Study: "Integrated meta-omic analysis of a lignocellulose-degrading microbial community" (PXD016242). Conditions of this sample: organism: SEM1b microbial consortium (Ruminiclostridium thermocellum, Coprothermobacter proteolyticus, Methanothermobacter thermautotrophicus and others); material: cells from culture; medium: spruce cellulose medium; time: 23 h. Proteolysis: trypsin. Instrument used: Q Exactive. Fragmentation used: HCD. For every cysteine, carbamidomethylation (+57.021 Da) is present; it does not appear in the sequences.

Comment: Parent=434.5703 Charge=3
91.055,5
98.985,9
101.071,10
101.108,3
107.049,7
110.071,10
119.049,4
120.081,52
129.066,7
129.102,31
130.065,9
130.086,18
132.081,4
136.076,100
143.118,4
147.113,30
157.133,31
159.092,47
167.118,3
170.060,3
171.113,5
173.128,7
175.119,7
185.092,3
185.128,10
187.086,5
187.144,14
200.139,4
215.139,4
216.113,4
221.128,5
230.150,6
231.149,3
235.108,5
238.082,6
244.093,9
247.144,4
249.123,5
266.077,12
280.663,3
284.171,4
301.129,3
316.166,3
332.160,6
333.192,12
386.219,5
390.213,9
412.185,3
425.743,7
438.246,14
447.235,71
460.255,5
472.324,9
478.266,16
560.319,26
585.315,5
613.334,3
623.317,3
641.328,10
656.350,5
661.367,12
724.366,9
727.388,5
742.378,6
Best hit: KTTFYTLGGWK, 0.99
Modifications: none
Share of listed intensity explained: 68%
Backbone bonds with an ion: 8 of 10
From protein: Methyl-coenzyme M reductase subunit alpha (mcrA, O27232)
Location: 22-32
Organism: Methanothermobacter thermautotrophicus
Fragment annotation:
136.08 Imm-Y
447.24 y4
120.08 Imm-F
159.09 Imm-W
129.10 y1-H2O
147.11 y1
560.32 y5
130.09 y1-NH3
478.27 b4
187.14 internal TL-CO
661.37 y6
333.19 y2
641.33 b5
724.37 b6-H2O
390.21 y3
742.38 b6
230.15 b2
221.13 internal TF-CO
460.26 b4-H2O
171.11 internal LG
249.12 internal TF
143.12 internal LG-CO
215.14 internal TL
316.17 y2-NH3
623.32 b5-H2O
280.66 y5^2
301.13 internal GGW
412.19 internal TFY
613.33 a5
101.11 a1